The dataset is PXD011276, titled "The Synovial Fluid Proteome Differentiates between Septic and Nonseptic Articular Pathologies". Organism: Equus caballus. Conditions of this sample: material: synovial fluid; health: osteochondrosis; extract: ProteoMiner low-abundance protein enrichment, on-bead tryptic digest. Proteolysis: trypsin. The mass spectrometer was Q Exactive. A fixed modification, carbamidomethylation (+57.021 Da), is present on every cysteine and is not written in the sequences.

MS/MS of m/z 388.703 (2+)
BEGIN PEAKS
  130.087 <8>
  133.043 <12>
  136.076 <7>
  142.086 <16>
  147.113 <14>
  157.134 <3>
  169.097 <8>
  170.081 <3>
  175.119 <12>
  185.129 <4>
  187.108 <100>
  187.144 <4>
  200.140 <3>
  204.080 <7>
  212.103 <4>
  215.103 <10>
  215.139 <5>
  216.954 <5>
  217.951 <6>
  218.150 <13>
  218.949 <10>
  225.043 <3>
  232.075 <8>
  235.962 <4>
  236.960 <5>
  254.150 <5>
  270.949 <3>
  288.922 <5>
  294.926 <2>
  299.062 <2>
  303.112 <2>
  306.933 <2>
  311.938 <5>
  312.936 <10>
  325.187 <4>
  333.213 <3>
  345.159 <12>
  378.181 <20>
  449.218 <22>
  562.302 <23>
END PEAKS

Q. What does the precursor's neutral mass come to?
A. Neutral mass = 2 × (m/z − 1.00728) = 775.391 Da.

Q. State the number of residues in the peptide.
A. A total of 7 residues.

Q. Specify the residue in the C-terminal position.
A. Lysine, written K.

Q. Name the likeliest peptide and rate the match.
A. {"DVLACAK": "high"}

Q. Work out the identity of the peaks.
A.
147.11: y1+
218.15: y2+
378.18: y3+
449.22: y4+
562.30: y5+
215.10: b2+
130.09: y1-NH3+
200.14: y2-H2O+
187.11: a2+
157.13: int. LA-CO
185.13: int. LA
204.08: int. AC-CO
232.08: int. AC
303.11: int. ACA
345.16: int. LAC
133.04: C(cam) immonium

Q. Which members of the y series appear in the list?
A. y1, y2, y3, y4 and y5.

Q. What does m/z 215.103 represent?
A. m/z 215.103 is due to b2+, that is, the first 2 residues (DV), charge 1+.